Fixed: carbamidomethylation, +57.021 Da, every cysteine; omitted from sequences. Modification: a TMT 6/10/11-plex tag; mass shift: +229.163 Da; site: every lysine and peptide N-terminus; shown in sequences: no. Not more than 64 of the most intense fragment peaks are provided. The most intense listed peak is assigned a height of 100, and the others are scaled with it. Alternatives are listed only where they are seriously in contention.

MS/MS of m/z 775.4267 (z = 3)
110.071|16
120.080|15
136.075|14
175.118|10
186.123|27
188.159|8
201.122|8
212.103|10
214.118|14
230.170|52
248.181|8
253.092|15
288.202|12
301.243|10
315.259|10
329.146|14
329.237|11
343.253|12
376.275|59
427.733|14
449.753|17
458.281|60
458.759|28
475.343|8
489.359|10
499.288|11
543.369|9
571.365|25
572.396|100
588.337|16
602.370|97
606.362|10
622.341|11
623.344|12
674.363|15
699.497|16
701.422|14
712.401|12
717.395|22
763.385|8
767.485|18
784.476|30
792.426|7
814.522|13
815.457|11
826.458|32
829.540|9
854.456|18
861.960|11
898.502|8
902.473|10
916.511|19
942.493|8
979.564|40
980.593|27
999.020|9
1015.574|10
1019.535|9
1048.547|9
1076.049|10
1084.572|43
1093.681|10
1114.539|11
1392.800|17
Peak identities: [(110.071, "imm(H)"), (230.170, "cleaved tag"), (301.243, "a_1"), (329.237, "b_1"), (376.275, "y_1"), (427.733, "y_5^2+"), (499.288, "b_3-H2O"), (588.337, "b_4"), (602.370, "y_3"), (701.422, "b_5"), (717.395, "y_4"), (815.457, "b_6"), (854.456, "y_5"), (861.960, "b_14^2+"), (898.502, "b_7-H2O"), (916.511, "b_7"), (1015.574, "b_8")]
Proposed peptide: VMGALNTVVENLHDPEK, probability 0.99
Elemental formula: C96[13C]8H172N24[15N]2O31S
Error: -1.2 ppm
Intensity explained: 32%
Protein match: superoxide dismutase (CYGB, A0ABI7YZ98)
Position in protein: 85-101
Organism: Felis catus
Observed mass: 2323.258 Da
Residues whose order the peaks leave open: M2-A4, V9-L12, P15-E16

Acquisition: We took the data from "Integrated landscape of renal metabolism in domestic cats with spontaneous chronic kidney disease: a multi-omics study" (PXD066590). Source organism: Felis catus. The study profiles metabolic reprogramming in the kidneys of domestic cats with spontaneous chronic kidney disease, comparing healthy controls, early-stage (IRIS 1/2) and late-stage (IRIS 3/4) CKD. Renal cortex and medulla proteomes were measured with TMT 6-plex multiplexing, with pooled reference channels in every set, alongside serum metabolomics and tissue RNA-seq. Sample details: material: kidney cortex. The proteins underwent trypsin digestion. Analysis was carried out on Orbitrap Fusion Lumos.